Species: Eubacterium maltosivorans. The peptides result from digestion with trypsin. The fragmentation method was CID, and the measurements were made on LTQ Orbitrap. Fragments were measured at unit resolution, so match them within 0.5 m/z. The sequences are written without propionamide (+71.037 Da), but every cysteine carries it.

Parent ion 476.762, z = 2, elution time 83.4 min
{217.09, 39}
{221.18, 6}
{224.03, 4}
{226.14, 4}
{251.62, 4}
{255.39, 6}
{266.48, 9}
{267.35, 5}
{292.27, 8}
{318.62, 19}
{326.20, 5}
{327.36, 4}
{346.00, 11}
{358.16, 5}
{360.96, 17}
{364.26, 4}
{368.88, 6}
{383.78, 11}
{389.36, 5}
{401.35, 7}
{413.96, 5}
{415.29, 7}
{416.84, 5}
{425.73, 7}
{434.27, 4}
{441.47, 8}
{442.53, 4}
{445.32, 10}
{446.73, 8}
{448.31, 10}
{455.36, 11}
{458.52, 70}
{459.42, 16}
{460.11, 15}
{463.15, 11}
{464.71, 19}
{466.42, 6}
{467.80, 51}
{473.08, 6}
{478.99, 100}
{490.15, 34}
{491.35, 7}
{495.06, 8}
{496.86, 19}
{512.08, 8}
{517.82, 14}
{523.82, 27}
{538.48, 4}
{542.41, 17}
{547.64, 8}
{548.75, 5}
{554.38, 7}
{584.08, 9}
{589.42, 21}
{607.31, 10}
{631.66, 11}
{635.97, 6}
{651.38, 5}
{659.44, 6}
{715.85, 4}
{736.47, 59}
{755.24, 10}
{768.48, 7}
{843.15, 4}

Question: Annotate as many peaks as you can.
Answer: b_2 217.09, b_3 364.26, b_4 463.15, prec-H2O(2+) 467.80, y_4 490.15, y_5 589.42, b_6 659.44, y_6 736.47

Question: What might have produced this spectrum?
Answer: DTFVPVFK
Confidence: 95%

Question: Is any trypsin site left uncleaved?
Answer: Missed sites: 0.

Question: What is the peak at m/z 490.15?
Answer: m/z 490.15: y_4, the last 4 residues (PVFK), charge 1+.

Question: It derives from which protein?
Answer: Uncharacterized protein (CPZ25_009675, A0A2A5T8D1), residues 60 to 67.